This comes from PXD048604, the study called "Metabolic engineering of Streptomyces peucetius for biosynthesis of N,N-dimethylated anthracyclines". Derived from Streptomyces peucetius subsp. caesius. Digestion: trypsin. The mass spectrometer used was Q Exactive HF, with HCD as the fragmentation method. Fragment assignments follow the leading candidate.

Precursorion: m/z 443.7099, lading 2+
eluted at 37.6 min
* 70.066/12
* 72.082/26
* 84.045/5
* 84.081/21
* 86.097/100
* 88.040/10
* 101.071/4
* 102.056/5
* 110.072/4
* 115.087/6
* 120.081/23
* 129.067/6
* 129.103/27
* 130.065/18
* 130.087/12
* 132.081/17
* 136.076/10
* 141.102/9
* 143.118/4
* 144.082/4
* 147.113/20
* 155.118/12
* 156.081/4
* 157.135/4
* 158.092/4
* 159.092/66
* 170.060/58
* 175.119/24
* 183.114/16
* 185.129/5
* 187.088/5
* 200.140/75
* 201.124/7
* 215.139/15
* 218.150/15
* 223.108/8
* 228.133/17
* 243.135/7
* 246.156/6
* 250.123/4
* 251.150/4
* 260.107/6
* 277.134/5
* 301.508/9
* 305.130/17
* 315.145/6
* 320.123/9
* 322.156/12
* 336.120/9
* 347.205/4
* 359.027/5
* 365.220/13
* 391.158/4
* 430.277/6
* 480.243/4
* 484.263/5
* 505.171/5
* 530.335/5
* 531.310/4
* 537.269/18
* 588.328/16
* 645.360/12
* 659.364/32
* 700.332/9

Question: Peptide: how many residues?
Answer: Residues: 7.

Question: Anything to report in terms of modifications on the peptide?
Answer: No modification to report.

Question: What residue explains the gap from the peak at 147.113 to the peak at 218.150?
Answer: With a residue mass of 71.037, alanine (A) matches the gap of 71.037.

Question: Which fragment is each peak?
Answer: 200.140 [y2-H2O] | 159.092 [Imm-W] | 129.103 [y1-H2O] | 120.081 [Imm-F] | 84.081 [Imm-K-NH3] | 147.113 [y1] | 537.269 [y5] | 218.150 [y2] | 365.220 [y3] | 130.087 [y1-NH3] | 322.156 [a2] | 88.040 [Imm-D] | 136.076 [Imm-Y] | 700.332 [y6] | 320.123 [internal-GDF] | 336.120 [internal-YGD] | 201.124 [y2-NH3] | 480.243 [y4]

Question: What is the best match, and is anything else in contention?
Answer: WYGDFAK
Probability: 0.99

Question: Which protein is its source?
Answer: Protein translocase subunit SecA (secA, A0ABY6I8V9), residues 233 to 239.

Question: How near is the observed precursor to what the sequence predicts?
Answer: The theoretical m/z is 443.7083, which gives an error of +3.5 ppm.

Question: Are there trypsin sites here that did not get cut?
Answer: Zero.